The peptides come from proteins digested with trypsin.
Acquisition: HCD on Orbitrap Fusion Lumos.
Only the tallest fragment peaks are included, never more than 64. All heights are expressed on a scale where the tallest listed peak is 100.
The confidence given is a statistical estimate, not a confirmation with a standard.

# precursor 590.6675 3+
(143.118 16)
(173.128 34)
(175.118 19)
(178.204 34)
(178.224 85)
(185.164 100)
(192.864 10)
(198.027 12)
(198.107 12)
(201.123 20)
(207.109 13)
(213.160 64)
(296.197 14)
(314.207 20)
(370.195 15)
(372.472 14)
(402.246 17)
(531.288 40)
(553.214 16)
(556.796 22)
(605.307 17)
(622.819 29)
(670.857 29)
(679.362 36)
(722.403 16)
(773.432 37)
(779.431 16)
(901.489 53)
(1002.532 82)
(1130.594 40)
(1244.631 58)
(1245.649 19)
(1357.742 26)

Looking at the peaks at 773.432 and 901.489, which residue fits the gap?
Peak-to-peak difference 128.057; matches glutamine (Q), residue mass 128.059.

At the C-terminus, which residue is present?
Arginine, symbol R.

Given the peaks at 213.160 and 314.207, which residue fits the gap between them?
The distance between the peaks is 101.047, which fits the residue mass of threonine (T), 101.048.

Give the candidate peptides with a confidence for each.
VLTVINQTQK[GG]ENLR
Conf.: 99%

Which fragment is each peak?
173.128 [int(TV-CO)] | 175.118 [y1] | 185.164 [a2] | 201.123 [int(TV)] | 213.160 [b2] | 296.197 [b3-H2O] | 314.207 [b3] | 402.246 [y3] | 531.288 [y4] | 556.796 [y8-H2O^2] | 622.819 [y9^2] | 670.857 [y10-NH3^2] | 679.362 [y10^2] | 773.432 [y5] | 779.431 [y12^2] | 901.489 [y6] | 1002.532 [y7] | 1130.594 [y8] | 1244.631 [y9]

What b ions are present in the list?
b2 and b3.

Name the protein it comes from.
Large ribosomal subunit protein uL29 (RPL35, P42766), residues 57 to 70.

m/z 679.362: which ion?
At m/z 679.362 the ion is y10^2, which denotes the last 10 residues (INQTQKENLR), charge 2+.